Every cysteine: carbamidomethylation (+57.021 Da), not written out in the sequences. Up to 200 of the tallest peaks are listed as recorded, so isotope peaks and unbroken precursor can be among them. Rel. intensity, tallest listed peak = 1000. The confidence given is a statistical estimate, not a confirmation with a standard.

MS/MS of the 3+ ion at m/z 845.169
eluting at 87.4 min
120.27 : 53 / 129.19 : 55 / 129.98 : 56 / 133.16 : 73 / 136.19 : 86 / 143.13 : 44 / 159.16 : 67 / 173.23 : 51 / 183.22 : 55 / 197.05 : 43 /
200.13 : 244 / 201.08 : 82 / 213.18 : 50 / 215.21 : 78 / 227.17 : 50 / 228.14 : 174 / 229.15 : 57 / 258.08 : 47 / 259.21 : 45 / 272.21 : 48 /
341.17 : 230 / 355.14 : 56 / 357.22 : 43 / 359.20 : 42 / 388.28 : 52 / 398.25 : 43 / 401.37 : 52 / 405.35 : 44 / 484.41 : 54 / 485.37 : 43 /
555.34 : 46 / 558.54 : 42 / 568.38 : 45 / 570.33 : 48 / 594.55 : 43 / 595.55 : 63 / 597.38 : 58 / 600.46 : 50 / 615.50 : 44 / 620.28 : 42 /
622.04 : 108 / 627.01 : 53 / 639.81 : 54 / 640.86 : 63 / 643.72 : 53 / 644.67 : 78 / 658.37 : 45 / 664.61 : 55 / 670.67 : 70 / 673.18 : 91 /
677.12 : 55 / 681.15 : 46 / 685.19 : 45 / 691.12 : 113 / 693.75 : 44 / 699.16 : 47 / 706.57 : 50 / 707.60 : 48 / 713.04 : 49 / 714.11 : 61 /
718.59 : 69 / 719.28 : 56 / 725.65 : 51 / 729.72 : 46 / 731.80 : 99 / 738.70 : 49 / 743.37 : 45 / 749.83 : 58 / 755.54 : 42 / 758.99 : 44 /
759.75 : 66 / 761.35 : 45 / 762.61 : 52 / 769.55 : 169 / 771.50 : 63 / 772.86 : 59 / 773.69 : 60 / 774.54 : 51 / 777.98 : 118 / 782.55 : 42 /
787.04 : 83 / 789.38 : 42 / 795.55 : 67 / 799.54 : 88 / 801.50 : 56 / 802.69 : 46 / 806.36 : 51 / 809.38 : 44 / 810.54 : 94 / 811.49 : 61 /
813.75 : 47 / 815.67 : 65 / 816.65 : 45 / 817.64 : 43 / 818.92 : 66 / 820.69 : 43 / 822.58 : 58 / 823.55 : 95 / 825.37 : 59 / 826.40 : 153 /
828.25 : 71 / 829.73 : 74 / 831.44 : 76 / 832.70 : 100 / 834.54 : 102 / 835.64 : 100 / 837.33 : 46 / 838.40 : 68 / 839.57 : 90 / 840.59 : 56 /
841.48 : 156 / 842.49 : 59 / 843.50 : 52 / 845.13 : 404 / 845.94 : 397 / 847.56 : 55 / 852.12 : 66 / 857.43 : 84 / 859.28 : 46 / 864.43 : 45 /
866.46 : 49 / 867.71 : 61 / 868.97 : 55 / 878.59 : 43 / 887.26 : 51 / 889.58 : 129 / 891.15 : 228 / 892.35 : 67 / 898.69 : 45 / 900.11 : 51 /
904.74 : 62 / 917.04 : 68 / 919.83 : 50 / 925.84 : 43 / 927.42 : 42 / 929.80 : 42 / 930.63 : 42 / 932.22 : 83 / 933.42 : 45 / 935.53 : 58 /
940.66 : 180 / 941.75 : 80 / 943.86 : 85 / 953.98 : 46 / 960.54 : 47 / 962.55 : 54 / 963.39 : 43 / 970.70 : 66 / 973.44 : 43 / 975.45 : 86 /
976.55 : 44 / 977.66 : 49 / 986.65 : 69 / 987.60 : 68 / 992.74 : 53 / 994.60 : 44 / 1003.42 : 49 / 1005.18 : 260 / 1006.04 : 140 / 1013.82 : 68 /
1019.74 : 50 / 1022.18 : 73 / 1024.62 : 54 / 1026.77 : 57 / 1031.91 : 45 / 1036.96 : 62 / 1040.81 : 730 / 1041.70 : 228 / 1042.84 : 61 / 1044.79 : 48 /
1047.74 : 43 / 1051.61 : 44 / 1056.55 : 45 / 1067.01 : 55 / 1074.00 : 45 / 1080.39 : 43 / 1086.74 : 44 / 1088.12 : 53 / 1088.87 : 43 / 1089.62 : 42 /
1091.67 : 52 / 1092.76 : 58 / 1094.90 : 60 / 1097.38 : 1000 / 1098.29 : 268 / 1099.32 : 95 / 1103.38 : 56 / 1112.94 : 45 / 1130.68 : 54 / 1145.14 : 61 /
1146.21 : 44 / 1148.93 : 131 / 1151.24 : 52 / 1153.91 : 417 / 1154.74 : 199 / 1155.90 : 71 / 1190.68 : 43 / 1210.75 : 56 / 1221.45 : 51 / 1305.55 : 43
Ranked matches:
1) NLLLAEVINIIKREDLLNNVAR (confidence 99%)
Modifications: none | Elemental formula: C112H197N33O33 | Share of listed intensity explained: 24% | Protein: 4-aminobutyrate aminotransferase, mitochondrial (Abat, P61922) | Residues: 389-410 | Organism: Mus musculus | Neutral mass: 2532.485 Da | Order taken from the database: N1-L2, N9-E14, L16-R22
Annotation: {"200.13": "a2", "228.14": "b2", "341.17": "b3", "731.80": "y19(3+)", "799.54": "y7", "810.54": "b14(2+)", "834.54": "y14(2+)", "866.46": "b8", "891.15": "y15(2+)", "940.66": "y16(2+)", "1005.18": "y17(2+)", "1040.81": "y18(2+)", "1097.38": "y19(2+)", "1153.91": "y20(2+)"}

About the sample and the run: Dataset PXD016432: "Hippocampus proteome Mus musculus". Sample: Mus musculus. Proteins were digested with trypsin. Which instrument and fragmentation? Orbitrap Fusion ETD and HCD. Expect fragment mass errors of up to 0.5 m/z.